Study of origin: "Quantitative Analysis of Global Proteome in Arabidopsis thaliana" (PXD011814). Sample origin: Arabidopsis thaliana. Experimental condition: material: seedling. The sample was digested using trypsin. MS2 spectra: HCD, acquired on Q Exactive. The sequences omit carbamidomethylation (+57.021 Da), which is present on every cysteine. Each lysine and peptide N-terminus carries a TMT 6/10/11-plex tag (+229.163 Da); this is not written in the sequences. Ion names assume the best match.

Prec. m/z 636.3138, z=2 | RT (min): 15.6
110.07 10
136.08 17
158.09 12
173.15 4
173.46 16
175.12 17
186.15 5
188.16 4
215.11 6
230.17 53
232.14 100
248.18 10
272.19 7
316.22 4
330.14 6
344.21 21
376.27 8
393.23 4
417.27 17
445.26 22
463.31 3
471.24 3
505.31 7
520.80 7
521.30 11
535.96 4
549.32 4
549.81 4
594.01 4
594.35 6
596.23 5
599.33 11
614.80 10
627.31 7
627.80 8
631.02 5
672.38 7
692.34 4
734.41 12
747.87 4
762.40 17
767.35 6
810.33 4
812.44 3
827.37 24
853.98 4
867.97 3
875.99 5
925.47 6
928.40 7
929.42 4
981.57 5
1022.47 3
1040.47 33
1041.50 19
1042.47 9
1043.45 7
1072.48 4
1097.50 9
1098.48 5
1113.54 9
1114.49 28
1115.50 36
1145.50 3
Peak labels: y2 (232.14), intact tag (230.17), b7 (1040.47), y7 (827.37), b2 (445.26), b1 (344.21), y1 (175.12), immonium Y (136.08), a2 (417.27), b5 (762.40), y1-NH3 (158.09), b4 (599.33), b8 (1097.50), parent-NH3^2 (627.80), y8 (928.40), parent-H2O^2 (627.31), y2-NH3 (215.11), b6 (925.47), y3-NH3 (330.14), int PGYYD (596.23), y7-NH3 (810.33), a1 (316.22), b7-H2O (1022.47)
Ranked matches: {"NTPGYYDGR": "very strong"}
Modifications: only the fixed ones
Formula: C53[13C]4H83N14[15N]O18
Theoretical neutral mass: 1270.6145 Da
Cleavages seen: 7 of 8
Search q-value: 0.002
Neutral mass: 1270.613 Da
Termini: one end was not made by the enzyme